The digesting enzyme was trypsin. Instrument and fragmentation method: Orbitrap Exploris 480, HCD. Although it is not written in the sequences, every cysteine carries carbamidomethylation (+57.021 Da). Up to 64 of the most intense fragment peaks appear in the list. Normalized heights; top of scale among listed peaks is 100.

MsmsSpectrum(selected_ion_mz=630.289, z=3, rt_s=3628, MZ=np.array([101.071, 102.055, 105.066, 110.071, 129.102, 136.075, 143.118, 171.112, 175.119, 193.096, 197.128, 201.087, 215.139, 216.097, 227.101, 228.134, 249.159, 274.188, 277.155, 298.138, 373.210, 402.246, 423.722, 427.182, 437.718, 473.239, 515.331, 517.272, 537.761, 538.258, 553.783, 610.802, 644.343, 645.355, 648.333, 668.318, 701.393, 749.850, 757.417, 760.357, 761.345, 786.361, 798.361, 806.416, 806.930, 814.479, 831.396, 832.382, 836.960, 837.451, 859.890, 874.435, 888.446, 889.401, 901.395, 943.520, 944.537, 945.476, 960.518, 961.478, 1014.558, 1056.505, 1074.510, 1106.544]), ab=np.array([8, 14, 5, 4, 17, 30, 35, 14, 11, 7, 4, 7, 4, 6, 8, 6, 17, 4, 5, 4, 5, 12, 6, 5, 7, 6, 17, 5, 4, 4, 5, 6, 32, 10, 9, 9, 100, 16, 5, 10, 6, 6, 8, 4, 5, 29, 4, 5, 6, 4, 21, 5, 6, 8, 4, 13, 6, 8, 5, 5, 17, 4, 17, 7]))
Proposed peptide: EAVNDSGLDVENEDLNR
Estimated confidence: 90%
Not ruled out: none in contention
Modified residues: none; Calculated monoisotopic mass: 1887.8446 Da; Intensity explained: 11%; Bond coverage: 8 of 16; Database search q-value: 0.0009; Stretches of unproven order: E1-A2, V3-L8, N12-E13, L15-N16
Matched peaks: 102.055 -> a1; 402.246 -> y3; 175.119 -> y1; 760.357 -> y6; 889.401 -> y7; 201.087 -> b2; 786.361 -> b8; 517.272 -> y4; 901.395 -> b9
Further peaks fit a co-eluting peptide: IYKENPEAEIGEIQVR [z=3] - 274.188 -> y2; 277.155 -> b2; 515.331 -> y4; 648.333 -> b5; 701.393 -> y6; 814.479 -> y7; 874.435 -> b7; 943.520 -> y8; 1014.558 -> y9; 1074.510 -> b9